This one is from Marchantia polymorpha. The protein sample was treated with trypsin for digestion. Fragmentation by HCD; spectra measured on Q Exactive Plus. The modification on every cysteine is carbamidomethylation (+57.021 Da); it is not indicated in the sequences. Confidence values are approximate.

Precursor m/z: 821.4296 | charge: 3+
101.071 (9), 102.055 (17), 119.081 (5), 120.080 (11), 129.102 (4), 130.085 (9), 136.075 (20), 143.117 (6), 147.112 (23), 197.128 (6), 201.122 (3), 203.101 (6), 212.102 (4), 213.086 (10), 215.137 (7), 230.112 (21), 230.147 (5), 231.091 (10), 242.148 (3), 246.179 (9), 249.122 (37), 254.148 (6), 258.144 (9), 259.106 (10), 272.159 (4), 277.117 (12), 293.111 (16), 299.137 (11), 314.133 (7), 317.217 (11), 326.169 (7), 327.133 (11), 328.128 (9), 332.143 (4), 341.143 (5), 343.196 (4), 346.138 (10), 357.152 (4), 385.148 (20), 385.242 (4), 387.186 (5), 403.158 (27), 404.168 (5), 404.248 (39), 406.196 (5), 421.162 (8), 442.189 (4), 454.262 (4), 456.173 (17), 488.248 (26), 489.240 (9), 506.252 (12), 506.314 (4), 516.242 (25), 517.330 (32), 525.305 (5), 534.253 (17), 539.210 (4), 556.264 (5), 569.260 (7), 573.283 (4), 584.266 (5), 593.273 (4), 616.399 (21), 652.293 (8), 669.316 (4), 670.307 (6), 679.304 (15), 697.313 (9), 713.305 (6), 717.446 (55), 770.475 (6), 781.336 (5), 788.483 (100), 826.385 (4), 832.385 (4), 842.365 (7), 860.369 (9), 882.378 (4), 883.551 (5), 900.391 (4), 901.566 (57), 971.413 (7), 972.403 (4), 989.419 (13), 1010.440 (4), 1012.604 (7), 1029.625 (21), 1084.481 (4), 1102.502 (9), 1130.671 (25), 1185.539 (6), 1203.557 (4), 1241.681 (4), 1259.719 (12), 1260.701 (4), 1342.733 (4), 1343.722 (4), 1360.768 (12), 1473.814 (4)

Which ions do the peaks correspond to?
immonium Q: 101.071
a1: 102.055
immonium F: 120.080
y1-H2O: 129.102
y1-NH3: 130.085
immonium Y: 136.075
y1: 147.112
internal LT-H2O: 197.128
internal TV: 201.122
internal TQ-H2O: 212.102
internal LT: 215.137
internal TQ: 230.112
internal QL: 242.148
y2: 246.179
a2: 249.122
internal ATV-H2O: 254.148
internal SGI: 258.144
b2-H2O: 259.106
internal ATV: 272.159
b2: 277.117
internal YE: 293.111
internal YY-CO: 299.137
internal TET-H2O: 314.133
y3: 317.217
internal YY: 327.133
internal TET: 332.143
internal TQL: 343.196
b3-H2O: 346.138
internal LATV: 385.242
b4-H2O: 403.158
y4: 404.248
internal YEL: 406.196
internal YYE: 456.173
y10-H2O^2: 506.314
b5-H2O: 516.242
y5: 517.330
b5: 534.253
internal IYYE: 569.260
y6: 616.399
a6: 669.316
b6-H2O: 679.304
b6: 697.313
y7: 717.446
y8-H2O: 770.475
y8: 788.483
a7: 832.385
b7-H2O: 842.365
b7: 860.369
y9-H2O: 883.551
y9: 901.566
b8-H2O: 971.413
b8: 989.419
y10-NH3: 1012.604
y10: 1029.625
b9: 1102.502
y11: 1130.671
b10-H2O: 1185.539
b10: 1203.557
y12: 1259.719
y13-NH3: 1343.722
y13: 1360.768

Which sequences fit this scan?
EFSGIYYELTETQLATVISAVK (0.99)

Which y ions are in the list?
y1, y2, y3, y4, y5, y6, y7, y8, y9, y10, y11, y12 and y13.

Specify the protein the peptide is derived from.
ATP synthase delta chain, chloroplastic (AXG93_1356s1050, A0A176WST2), residues 338 to 359 (other genes whose proteins hold it: 1).

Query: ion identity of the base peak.
Ion: y8. m/z: 788.483. Corresponds to the last 8 residues (ATVISAVK), charge 1+.

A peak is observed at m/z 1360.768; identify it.
The peak at m/z 1360.768 is assigned to y13, which represents the last 13 residues (TETQLATVISAVK), charge 1+.